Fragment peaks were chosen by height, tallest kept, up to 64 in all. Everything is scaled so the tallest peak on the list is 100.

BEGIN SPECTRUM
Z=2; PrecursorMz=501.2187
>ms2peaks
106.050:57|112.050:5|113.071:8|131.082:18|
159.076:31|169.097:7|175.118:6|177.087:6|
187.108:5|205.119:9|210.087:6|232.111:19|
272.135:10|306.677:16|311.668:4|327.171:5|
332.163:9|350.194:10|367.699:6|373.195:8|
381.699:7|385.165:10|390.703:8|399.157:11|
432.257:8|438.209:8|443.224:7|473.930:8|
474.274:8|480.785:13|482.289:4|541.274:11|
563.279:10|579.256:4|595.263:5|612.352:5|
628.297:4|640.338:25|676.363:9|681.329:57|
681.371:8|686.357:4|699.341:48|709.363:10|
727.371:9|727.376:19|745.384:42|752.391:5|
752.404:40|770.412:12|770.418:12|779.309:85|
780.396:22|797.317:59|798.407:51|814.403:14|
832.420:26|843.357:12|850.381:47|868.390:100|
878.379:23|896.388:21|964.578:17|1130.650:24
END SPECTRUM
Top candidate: ASS[Phospho]LRDSVS (confidence 99%)
Monoisotopic mass: 1000.4227 Da
Matched intensity: 53%
Cleavages seen: 6 of 8
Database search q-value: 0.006
From protein: 40S ribosomal protein S6 (A0A913XHB6)
Protein's organism: Exaiptasia diaphana
Specificity: one end was not made by the enzyme
Order taken from the database: A1-S2, D6-S7
Interpreted peaks:
106.050: y1
131.082: a2
159.076: b2
187.108: y2-18
205.119: y2
272.135: RD internal
373.195: y7-98^2
563.279: y5
595.263: b5
676.363: y6
699.341: b7-98
745.384: y7-98
779.309: b7-18
797.317: b7
798.407: b8-98
832.420: y8-98
843.357: y7
868.390: a8
878.379: b8-18
896.388: b8

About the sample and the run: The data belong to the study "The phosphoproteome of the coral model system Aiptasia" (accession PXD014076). Source organism: Exaiptasia diaphana. The sample: material: whole anemones; extract: TiO2 phosphopeptide enrichment after high pH fractionation. Peptides were generated by digestion with trypsin. The peak lists were processed by MaxQuant, which moves fragments of known charge to their 1+ m/z.